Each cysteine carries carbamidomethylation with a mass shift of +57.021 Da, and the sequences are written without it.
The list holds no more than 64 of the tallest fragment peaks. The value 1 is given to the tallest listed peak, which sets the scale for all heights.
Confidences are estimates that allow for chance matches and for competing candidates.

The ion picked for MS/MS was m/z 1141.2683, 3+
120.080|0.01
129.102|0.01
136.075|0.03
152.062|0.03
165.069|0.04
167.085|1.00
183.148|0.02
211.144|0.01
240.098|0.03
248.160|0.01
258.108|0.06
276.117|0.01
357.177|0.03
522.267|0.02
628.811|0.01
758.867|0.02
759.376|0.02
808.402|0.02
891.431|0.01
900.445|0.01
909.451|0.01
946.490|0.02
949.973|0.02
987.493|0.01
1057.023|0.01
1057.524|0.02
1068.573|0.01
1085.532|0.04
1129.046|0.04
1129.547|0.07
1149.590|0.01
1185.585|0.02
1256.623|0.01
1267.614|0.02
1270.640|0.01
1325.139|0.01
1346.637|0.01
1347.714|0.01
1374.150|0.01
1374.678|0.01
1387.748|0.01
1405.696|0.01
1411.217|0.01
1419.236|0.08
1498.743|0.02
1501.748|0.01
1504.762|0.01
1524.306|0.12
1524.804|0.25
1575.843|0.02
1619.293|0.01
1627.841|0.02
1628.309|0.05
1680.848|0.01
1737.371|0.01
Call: SSTVPIPTVNQYLYFLFAPTLIYRDSYPR - 0.90
PTMs: none | Theoretical neutral mass: 3420.7758 Da | Matched intensity: 27% | Neutral mass: 3420.783 Da
Peak labels: {"120.080": "imm(F)", "136.075": "imm(Y)", "258.108": "b3-H2O", "276.117": "b3", "357.177": "b4-H2O", "522.267": "y4", "1149.590": "y18²⁺", "1270.640": "y20²⁺", "1419.236": "y23²⁺", "1524.306": "y25²⁺", "1524.804": "y25²⁺ iso1", "1575.843": "b27²⁺"}

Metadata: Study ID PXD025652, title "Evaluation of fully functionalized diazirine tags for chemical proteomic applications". Sample origin: Homo sapiens. The protein sample was treated with trypsin for digestion. Mass spectrometer Orbitrap Fusion Lumos, fragmentation HCD.